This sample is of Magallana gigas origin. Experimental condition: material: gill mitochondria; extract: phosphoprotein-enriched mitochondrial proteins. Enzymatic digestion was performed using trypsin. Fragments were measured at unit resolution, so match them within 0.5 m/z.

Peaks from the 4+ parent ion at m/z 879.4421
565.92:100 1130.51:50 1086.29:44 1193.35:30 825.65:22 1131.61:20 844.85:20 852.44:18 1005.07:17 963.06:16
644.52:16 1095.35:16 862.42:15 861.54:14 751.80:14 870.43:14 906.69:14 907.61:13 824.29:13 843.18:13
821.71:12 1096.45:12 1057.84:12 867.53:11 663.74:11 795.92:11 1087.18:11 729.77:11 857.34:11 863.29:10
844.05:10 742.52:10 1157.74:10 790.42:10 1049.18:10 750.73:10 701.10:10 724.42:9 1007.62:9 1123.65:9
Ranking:
1. MLIPTVGIVDSNC(cam)NPTLVTYPVPGNDDSLDAVK: 0.60
Peak labels: 565.92 y11++; 1130.51 y11; 1086.29 b20-H2O++; 1193.35 b22++; 825.65 b8; 1131.61 y11 isotope; 963.06 b18++; 1095.35 b20++; 862.42 y8; 863.29 y8 isotope